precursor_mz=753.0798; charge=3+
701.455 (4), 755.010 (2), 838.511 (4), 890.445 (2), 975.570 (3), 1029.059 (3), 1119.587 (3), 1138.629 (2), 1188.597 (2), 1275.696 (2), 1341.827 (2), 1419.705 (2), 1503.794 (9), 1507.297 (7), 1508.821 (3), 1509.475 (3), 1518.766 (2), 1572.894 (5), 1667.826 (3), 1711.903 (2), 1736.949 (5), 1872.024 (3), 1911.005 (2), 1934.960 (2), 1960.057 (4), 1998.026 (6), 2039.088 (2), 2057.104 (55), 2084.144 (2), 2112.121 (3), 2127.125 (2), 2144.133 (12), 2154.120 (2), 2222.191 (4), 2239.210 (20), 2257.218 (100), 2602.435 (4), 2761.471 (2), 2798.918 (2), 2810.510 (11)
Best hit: LSPSHYALLHYHHGAVTLLK
Posterior probability: 0.99
Chemical formula: C106H161N29O26; Monoisotopic mass: 2256.2168 Da; Explained intensity: 68%; Species: Mus musculus; Precursor neutral mass: 2256.218 Da; Termini: one end was not made by the enzyme
Ion assignments: 701.455 = y7; 838.511 = y8; 975.570 = y9; 1138.629 = y10; 1275.696 = y11; 1572.894 = y14; 1960.057 = y17; 2057.104 = y18; 1029.059 = y18 2+; 2144.133 = y19; 1119.587 = b10; 1419.705 = b12; 1998.026 = b18; 2039.088 = y18-H2O; 2127.125 = y19-NH3; 2257.218 = precursor

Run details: Organism: Mus musculus. Sample conditions: treatment: proximity-dependent biotinylation of Lima1 interactors; extract: anti-biotin antibody enrichment of biotinylated peptides. The proteins had been digested by trypsin. These spectra were measured on timsTOF Pro. Fragment peaks have been charge-reduced to 1+ wherever their charge could be determined.